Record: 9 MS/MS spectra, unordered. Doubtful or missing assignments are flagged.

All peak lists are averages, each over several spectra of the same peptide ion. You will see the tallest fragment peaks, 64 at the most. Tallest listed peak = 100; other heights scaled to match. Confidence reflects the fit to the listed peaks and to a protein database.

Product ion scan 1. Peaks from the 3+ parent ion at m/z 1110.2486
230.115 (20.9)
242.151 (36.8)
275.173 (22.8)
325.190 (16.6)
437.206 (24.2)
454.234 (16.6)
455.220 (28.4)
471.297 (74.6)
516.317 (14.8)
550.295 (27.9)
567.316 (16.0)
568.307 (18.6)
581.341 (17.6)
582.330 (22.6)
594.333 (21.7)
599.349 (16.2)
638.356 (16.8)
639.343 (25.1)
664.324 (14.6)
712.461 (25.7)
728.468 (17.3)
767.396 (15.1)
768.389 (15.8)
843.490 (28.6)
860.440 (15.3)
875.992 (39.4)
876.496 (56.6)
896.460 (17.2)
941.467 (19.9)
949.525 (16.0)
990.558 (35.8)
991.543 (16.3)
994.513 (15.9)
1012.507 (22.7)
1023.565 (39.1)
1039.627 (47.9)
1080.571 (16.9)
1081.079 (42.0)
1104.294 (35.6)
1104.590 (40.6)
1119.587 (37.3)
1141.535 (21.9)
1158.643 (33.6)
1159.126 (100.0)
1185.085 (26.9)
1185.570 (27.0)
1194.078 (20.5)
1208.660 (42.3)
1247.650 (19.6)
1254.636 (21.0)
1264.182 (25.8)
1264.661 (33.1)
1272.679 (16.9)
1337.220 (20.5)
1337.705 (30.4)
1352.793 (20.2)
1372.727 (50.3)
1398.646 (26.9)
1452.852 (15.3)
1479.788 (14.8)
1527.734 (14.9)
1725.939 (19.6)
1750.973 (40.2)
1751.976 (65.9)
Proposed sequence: QLETLAEQVGVDFFPSDVGQ[+0.9840]KPVDIVNAALK
Estimated confidence: 90%
Other contenders: QLETLAEQVGVDFFPSDVGQKPVDIVN[+0.9840]AALK (prob. 5%)
Too few site-determining ions to place the modification firmly.
Modifications: deamidation on Q20
Monoisotopic mass: 3327.7238 Da
Backbone bonds with an ion: 16 of 30
Labelled peaks, assuming the first: 1159.126 [y22(2+)], 1751.976 [y17], 876.496 [y17(2+)], 1372.727 [y26(2+)], 1039.627 [y10], 1208.660 [y23(2+)], 1081.079 [y20(2+)], 1104.590 [parent-NH3(3+)], 1023.565 [y19(2+)], 242.151 [b2], 1337.705 [y25(2+) 13C], 843.490 [y8], 455.220 [b4-NH3], 1185.570 [b22-NH3(2+)], 1185.085 [b22-H2O(2+)], 1264.182 [y24-NH3(2+)], 639.343 [b6-NH3], 1012.507 [b9], 1337.220 [y25(2+)], 1194.078 [b22(2+)], 568.307 [b5-NH3], 728.468 [y7], 896.460 [b8-NH3], 1272.679 [y24(2+)], 638.356 [b6-H2O], 454.234 [b4-H2O], 567.316 [b5-H2O], 994.513 [b9-H2O], 768.389 [b7-NH3], 1452.852 [y14], 767.396 [b7-H2O], 516.317 [y5], 1479.788 [y28(2+)]

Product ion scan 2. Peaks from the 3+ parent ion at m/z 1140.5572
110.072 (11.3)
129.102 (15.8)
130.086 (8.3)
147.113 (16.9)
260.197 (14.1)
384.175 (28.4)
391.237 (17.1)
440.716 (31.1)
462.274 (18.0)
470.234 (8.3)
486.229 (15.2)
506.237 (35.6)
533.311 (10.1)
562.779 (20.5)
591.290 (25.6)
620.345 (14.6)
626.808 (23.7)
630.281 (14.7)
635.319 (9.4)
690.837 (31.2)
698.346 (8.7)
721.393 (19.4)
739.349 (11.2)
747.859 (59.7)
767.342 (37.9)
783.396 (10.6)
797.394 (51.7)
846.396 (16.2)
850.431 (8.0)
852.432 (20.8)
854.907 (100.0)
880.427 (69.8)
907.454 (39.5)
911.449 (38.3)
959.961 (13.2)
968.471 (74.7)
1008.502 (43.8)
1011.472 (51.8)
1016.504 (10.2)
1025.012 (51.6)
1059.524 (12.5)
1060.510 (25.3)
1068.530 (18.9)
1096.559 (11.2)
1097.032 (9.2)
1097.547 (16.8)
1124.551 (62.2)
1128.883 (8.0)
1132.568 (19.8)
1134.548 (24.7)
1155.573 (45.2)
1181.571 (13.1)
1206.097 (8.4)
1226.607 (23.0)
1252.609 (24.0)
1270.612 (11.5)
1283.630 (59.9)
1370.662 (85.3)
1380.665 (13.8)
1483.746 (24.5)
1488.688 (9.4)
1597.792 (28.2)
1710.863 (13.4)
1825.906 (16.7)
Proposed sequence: REAEGSHIMLGAQNVDLN[+0.9840]LSGAFTGETSAAMLK
Estimated confidence: 99%
Other contenders: none
Modifications: deamidation on N18
Monoisotopic mass: 3418.6497 Da
Backbone bonds with an ion: 28 of 32
Labelled peaks: 854.907 [b16(2+)], 1370.662 [y14], 880.427 [b8], 1124.551 [b10], 1283.630 [y13], 747.859 [b14(2+)], 1011.472 [b9], 797.394 [b15(2+)], 1155.573 [y11], 1008.502 [y10], 907.454 [y9], 911.449 [b17(2+)], 767.342 [b7], 506.237 [b9(2+)], 690.837 [b13(2+)], 440.716 [b8(2+)], 384.175 [b7(2+)], 591.290 [b11(2+)], 1060.510 [b20-NH3(2+)], 1134.548 [parent-H2O(3+)], 1483.746 [y15], 1252.609 [b12], 626.808 [b12(2+)], 1226.607 [y12], 852.432 [a8], 562.779 [b10(2+)], 721.393 [y7], 462.274 [y4], 391.237 [y3], 147.113 [y1], 846.396 [b16-NH3(2+)], 129.102 [y1-H2O], 486.229 [b4], 630.281 [b6], 620.345 [y6], 260.197 [y2], 1380.665 [b13], 959.961 [b18-H2O(2+)], 1181.571 [b11], 1270.612 [y25(2+)], 110.072 [imm. H], 739.349 [b14-NH3(2+)], 1096.559 [a10], 1016.504 [b19-H2O(2+)], 533.311 [y5], 130.086 [y1-NH3], 850.431 [y8]

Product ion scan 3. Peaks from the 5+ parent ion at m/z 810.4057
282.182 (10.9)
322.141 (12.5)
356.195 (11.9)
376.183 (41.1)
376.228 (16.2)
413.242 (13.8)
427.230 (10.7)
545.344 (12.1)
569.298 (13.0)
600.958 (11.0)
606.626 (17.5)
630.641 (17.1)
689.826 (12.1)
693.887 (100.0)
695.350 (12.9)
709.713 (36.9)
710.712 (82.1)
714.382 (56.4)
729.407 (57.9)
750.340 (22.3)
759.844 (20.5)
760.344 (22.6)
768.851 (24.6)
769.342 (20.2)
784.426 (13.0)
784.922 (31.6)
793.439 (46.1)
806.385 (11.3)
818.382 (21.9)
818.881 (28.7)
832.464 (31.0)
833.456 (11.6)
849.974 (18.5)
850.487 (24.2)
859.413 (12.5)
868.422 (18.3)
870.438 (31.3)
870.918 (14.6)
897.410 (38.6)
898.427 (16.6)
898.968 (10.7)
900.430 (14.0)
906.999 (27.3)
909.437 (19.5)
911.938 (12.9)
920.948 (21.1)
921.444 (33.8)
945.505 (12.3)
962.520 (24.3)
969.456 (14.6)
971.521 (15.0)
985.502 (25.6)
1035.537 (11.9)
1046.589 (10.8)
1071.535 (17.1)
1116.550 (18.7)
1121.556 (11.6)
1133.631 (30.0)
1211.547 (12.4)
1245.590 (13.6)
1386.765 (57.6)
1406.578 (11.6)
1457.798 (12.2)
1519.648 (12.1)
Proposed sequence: QEPTDTPVSHDDTIVVTAAEQN[+0.9840]LQAPGVSTITADEIRK
Estimated confidence: 90%
Other contenders: none
Modifications: deamidation on N22
Monoisotopic mass: 4046.9920 Da
Backbone bonds with an ion: 13 of 37
Labelled peaks: 693.887 [y13(2+)], 729.407 [y14(2+)], 1386.765 [y13], 714.382 [y6-NH3], 793.439 [y15(2+)], 784.922 [y15-NH3(2+)], 832.464 [y7], 1133.631 [y10], 818.881 [b15(2+) 13C], 768.851 [b14(2+)], 962.520 [y18-H2O(2+)], 850.487 [y16(2+) 13C], 760.344 [b14-NH3(2+)], 818.382 [b15(2+)], 759.844 [b14-H2O(2+)], 769.342 [b7], 909.437 [b17-H2O(2+)], 849.974 [y16(2+)], 868.422 [b8], 971.521 [y18(2+)], 784.426 [y15-H2O(2+)], 859.413 [b16-NH3(2+)], 1457.798 [y14], 1519.648 [b14-NH3], 545.344 [y4], 1406.578 [b13-NH3], 833.456 [y7 13C], 1046.589 [y9], 898.968 [y17-NH3(2+)]

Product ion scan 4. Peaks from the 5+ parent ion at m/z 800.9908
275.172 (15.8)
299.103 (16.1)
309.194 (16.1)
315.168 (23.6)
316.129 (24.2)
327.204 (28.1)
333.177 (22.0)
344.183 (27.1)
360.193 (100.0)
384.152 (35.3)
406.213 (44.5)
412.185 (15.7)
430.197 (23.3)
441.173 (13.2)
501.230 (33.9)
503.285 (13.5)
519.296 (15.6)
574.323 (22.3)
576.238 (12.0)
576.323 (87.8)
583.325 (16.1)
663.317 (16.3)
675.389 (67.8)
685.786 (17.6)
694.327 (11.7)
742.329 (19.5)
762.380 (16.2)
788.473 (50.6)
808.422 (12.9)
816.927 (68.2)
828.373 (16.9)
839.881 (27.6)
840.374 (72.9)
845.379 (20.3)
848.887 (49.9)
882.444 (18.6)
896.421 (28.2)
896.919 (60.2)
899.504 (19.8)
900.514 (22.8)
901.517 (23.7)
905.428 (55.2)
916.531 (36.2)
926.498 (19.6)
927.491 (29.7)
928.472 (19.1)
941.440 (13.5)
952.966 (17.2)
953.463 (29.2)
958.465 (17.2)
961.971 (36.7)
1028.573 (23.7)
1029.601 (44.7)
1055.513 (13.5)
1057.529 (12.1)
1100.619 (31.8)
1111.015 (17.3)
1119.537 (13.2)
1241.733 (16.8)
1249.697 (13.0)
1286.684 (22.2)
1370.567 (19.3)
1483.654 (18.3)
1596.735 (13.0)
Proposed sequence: QVVPDYEHLHDAYELLWEMPGNDGYLQLVGIMQK
Estimated confidence: 90%
Other contenders: none
Modifications: none
Monoisotopic mass: 3999.9175 Da
Backbone bonds with an ion: 15 of 33
Labelled peaks: 576.323 [y5], 840.374 [b14-NH3(2+)], 816.927 [y15(2+)], 675.389 [y6], 896.919 [b15-NH3(2+)], 905.428 [b15(2+)], 788.473 [y7], 848.887 [b14(2+)], 406.213 [y3], 961.971 [b16(2+)], 916.531 [y8], 384.152 [int PGND], 953.463 [b16-NH3(2+)], 896.421 [b15-H2O(2+)], 327.204 [b3], 839.881 [b14-H2O(2+)], 316.129 [int WE], 899.504 [y8-NH3], 882.444 [y16(2+)], 1111.015 [b18-NH3(2+)], 952.966 [b16-H2O(2+)], 309.194 [b3-H2O], 275.172 [y2], 519.296 [y4], 441.173 [int PGNDG], 1119.537 [b18(2+)], 1249.697 [y11], 808.422 [y15-NH3(2+)], 1057.529 [y27(3+)], 694.327 [b12-NH3(2+)]

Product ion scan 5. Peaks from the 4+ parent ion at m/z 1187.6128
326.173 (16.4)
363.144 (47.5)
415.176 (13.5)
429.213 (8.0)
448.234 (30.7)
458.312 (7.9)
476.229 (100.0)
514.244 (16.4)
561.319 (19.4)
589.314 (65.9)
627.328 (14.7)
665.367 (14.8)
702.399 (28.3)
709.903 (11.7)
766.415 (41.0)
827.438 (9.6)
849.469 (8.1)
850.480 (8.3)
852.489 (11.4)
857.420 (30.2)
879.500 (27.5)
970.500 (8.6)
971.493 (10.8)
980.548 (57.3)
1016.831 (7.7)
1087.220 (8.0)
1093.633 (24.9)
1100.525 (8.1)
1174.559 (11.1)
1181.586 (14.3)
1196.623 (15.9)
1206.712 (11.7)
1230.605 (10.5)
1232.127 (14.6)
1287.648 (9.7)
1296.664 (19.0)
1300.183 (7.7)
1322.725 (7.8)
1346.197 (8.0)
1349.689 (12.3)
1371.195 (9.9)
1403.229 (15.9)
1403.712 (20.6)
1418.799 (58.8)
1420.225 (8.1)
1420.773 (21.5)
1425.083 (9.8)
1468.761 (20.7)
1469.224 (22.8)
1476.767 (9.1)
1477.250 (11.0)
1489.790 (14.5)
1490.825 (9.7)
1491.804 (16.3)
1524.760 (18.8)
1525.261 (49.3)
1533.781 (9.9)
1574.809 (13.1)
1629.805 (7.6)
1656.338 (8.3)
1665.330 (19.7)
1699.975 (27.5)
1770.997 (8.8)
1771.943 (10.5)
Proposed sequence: Q[-17.0265]HNLIIFADEIYDKILYDDAEHHSIAPLAPDLLTITFNGLSK
Estimated confidence: 90%
Other contenders: none
Modifications: cyclisation to pyroglutamate on Q1
Monoisotopic mass: 4746.4221 Da
Backbone bonds with an ion: 14 of 41
Labelled peaks: 476.229 [b4], 589.314 [b5], 1418.799 [y13], 980.548 [y9], 1525.261 [b26(2+) 13C], 363.144 [b3], 766.415 [y7], 448.234 [a4], 702.399 [b6], 1699.975 [y16], 879.500 [y8], 1093.633 [y10], 1665.330 [b29(2+)], 561.319 [a5], 1524.760 [b26(2+)], 326.173 [int PDL], 665.367 [y6], 1206.712 [y11], 709.903 [y13(2+)], 1770.997 [y17], 1656.338 [b29-H2O(2+)], 850.480 [b7 13C], 849.469 [b7], 1016.831 [b26(3+)]

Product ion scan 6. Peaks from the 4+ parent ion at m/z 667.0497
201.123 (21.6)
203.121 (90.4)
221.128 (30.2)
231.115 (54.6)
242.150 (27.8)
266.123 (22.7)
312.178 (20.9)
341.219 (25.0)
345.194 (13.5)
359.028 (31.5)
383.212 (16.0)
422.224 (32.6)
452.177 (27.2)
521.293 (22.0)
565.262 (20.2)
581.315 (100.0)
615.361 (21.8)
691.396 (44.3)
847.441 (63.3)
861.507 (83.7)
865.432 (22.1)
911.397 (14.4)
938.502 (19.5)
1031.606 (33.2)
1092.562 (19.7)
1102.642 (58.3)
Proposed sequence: QPQDIDTMFTFSMEGNNQPTAHR
Estimated confidence: 60%
Other contenders: none
Labelled peaks: 581.315 [y5], 452.177 [b4-NH3], 312.178 [y2], 565.262 [b5-NH3], 383.212 [y3], 911.397 [b8-H2O]

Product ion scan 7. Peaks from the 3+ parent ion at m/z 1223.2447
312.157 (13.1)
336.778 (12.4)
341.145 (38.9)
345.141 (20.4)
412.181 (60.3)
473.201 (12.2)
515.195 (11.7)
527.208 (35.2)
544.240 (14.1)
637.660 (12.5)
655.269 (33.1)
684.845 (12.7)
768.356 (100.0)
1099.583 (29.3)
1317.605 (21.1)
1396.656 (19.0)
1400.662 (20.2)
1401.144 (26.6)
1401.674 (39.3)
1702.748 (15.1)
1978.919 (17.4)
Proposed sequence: Q[-17.0265]ATGADQLVPAPEAGATQPAEFHC[+57.0215]HPSNTIN[+0.9840]ALNR
Estimated confidence: 20%
Other contenders: Q[-17.0265]ATGADQLVPAPEAGATQPAEFHC[+57.0215]HPSNTINALN[+0.9840]R (prob. 20%); Q[-17.0265]ATGADQLVPAPEAGATQPAEFHC[+57.0215]HPSN[+0.9840]TINALNR (prob. 15%)
Too few site-determining ions to place the modification firmly.
Labelled peaks, assuming the first: 768.356 [b8], 412.181 [b5], 341.145 [b4], 527.208 [b6], 655.269 [b7], 1401.144 [y26(2+)], 345.141 [int TGAD], 1978.919 [y17]

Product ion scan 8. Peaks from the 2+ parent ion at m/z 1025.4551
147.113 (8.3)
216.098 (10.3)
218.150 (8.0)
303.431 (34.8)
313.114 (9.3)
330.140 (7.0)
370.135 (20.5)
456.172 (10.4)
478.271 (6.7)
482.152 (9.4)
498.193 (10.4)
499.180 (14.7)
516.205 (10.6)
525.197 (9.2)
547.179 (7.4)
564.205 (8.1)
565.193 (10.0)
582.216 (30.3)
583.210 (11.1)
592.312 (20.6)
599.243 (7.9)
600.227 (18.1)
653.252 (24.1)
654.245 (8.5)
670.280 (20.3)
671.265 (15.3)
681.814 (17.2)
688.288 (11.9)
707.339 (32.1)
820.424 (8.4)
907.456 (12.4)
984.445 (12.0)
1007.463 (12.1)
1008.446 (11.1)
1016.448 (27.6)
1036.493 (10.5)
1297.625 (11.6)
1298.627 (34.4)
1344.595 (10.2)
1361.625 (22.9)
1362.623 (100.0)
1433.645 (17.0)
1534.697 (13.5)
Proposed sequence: QSNGETAPNDESIN[+0.9840]NM[+15.9949]LAK
Estimated confidence: 85%
Other contenders: QSNGETAPNDESINN[+0.9840]M[+15.9949]LAK (prob. 10%)
Too few site-determining ions to place the modification firmly.
Modifications: deamidation on N14 and oxidation on M16
Monoisotopic mass: 2048.8957 Da
Backbone bonds with an ion: 13 of 18
Labelled peaks, assuming the first: 1362.623 [y12], 1298.627 [y12-CH4SO], 707.339 [y6], 1016.448 [parent-H2O(2+)], 592.312 [y5], 370.135 [b4-NH3], 670.280 [b7-H2O], 600.227 [b6-NH3], 681.814 [y12(2+)], 1433.645 [y13], 671.265 [b7-NH3], 499.180 [b5-NH3], 1534.697 [y14], 907.456 [y8], 688.288 [b7], 516.205 [b5], 1036.493 [y9], 498.193 [b5-H2O], 456.172 [int PNDE], 216.098 [b2], 313.114 [b3-NH3], 820.424 [y7], 147.113 [y1], 218.150 [y2], 599.243 [b6-H2O], 330.140 [b3], 478.271 [y4]

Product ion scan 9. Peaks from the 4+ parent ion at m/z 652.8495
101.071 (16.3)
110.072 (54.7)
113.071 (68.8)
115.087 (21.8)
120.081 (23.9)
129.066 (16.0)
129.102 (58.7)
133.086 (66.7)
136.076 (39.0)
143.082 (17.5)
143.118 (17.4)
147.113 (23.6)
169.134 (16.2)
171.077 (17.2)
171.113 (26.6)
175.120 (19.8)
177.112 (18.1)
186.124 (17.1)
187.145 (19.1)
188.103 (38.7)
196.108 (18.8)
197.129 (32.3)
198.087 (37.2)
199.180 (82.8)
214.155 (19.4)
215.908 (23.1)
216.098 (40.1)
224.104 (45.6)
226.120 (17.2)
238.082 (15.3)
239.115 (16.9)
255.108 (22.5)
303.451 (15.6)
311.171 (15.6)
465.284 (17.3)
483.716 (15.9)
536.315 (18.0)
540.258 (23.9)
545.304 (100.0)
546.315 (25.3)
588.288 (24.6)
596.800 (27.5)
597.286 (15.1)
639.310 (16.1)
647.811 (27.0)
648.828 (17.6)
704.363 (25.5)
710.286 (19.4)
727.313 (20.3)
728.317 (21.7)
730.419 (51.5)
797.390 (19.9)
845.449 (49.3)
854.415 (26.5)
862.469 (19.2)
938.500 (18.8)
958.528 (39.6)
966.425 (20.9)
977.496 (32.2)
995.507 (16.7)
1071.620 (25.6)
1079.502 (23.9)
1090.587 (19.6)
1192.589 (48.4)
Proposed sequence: Q[-17.0265]IDIRGM[+15.9949]GPENTLILIDGKPVSSR
Estimated confidence: 90%
Other contenders: none
Modifications: cyclisation to pyroglutamate on Q1 and oxidation on M7
Monoisotopic mass: 2607.3690 Da
Backbone bonds with an ion: 6 of 23
Labelled peaks: 545.304 [y5], 730.419 [y7], 845.449 [y8], 958.528 [y9], 197.129 [a2], 1071.620 [y10], 546.315 [y5 13C], 1079.502 [b10-NH3], 175.120 [y1], 536.315 [y10(2+)]

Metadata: The sample was sourced from Escherichia coli. Fragmentation was carried out by HCD.